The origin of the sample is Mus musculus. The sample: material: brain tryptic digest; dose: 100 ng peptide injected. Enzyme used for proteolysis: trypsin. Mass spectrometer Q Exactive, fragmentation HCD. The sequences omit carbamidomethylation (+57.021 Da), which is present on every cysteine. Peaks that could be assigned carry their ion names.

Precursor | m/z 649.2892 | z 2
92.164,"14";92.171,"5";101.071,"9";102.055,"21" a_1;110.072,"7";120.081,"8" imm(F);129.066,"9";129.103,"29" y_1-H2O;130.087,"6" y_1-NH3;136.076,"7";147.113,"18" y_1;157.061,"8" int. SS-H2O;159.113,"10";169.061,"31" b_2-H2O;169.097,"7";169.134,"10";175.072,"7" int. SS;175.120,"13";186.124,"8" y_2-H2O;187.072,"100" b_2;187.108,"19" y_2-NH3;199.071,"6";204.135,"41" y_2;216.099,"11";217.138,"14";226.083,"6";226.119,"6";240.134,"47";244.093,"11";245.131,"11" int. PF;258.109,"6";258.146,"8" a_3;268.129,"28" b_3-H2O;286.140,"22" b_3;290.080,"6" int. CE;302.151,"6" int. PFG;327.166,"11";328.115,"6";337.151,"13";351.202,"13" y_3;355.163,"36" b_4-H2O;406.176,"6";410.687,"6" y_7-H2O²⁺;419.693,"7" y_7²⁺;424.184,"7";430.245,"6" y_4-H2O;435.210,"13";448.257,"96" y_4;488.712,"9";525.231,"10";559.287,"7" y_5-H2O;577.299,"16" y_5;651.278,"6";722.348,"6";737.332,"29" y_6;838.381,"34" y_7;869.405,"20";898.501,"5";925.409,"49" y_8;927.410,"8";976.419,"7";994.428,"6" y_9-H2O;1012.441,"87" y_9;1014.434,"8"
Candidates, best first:
- EGVSSTCEPFGK, 0.99
Modified residues: only the fixed ones | Molecular formula: C54H84N14O21S | Theoretical neutral mass: 1296.5656 Da | Mass error: -1.4 ppm | Cleavages seen: 10 of 11 | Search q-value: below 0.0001 | From protein: Synaptosomal-associated protein 47 (Snap47, Q8R570) | Organism: Mus musculus | Residues the ladder does not order: E1-G2